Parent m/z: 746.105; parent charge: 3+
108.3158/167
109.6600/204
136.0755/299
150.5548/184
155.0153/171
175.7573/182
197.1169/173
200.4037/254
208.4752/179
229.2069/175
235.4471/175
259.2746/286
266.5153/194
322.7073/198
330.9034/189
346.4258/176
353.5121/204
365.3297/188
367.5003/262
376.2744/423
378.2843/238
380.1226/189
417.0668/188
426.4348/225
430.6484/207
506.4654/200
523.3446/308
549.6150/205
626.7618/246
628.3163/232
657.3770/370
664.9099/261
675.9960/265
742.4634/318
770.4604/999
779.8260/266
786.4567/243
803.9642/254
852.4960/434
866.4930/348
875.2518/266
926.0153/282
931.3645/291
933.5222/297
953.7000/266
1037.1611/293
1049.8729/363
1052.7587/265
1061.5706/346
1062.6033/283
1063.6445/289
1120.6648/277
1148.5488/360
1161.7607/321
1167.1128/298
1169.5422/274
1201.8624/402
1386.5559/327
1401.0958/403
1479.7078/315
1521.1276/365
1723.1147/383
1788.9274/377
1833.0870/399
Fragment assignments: y1 (376.27); y2 (523.34); y5 (852.50); b4 (657.38); b5 (770.46); b6 (933.52); b8 (1061.57); a5 (742.46); immonium Y (136.08)
Best hit: (tmt)-GQELLYAGIPITDIFK(tmt) (confidence 0.90)
PTMs: a TMT 6/10/11-plex tag on the N-terminus and a TMT 6/10/11-plex tag on K16 | Monoisotopic mass: 2235.2921 Da | Explained intensity: 21% | Source protein: ATP-citrate synthase (MGAL_10B008351, A0A8B6DV70) | Location: 835-850 | Organism: Mytilus galloprovincialis | Measured neutral mass: 2235.293 Da | Order not fixed by the main ion series: G1-L4, A7-G8, I9-I11, T12-I14

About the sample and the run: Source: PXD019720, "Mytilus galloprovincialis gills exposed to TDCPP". The sample material stems from Mytilus galloprovincialis. Experimental condition: run type: fraction series; material: gills; mixed conditions: control, solvent control (acetone) and TDCPP 10 µg/L at 7 and 28 days; extract: high pH reversed-phase peptide fraction; fraction: fraction 6. Cleaved with trypsin. The instrument was LTQ Orbitrap Elite.